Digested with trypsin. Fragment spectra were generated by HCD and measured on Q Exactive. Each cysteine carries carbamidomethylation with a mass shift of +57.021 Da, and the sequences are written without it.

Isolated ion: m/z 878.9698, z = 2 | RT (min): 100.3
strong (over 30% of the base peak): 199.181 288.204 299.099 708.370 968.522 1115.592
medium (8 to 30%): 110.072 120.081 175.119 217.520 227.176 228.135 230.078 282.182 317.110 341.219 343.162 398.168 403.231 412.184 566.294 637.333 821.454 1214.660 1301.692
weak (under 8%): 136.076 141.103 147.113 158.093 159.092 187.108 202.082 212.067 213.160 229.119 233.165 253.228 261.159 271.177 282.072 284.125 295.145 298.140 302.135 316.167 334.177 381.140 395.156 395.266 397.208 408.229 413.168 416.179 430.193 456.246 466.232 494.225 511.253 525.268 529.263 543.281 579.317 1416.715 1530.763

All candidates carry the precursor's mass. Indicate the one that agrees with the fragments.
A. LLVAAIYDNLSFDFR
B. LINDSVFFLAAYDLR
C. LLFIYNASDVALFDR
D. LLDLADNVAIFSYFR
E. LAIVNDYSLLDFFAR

Choice B, LINDSVFFLAAYDLR. How many b and y ions match? 3 for A, 17 for B, 3 for C, 4 for D and 3 for E.

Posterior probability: 99%
Assignments: y1 = 175.119, y2 = 288.204, y3 = 403.231, y4 = 566.294, y5 = 637.333, y6 = 708.370, y7 = 821.454, y8 = 968.522, y9 = 1115.592, y10 = 1214.660, y11 = 1301.692, y12 = 1416.715, y13 = 1530.763, b2 = 227.176, b3 = 341.219, b4 = 456.246, b5 = 543.281, y1-NH3 = 158.093, y2-NH3 = 271.177, b5-H2O = 525.268, a2 = 199.181, int(SV) = 187.108, int(ND-CO) = 202.082, int(IN) = 228.135, int(DL) = 229.119, int(ND) = 230.078, int(FL-CO) = 233.165, int(FL) = 261.159, int(DSV-H2O) = 284.125, int(FF) = 295.145, int(NDS-H2O) = 299.099, int(DSV) = 302.135, int(SVF-H2O) = 316.167, int(NDS) = 317.110, int(SVF) = 334.177, int(IND) = 343.162, int(FFL) = 408.229, int(NDSV) = 416.179, int(INDS) = 430.193, immonium F = 120.081, immonium Y = 136.076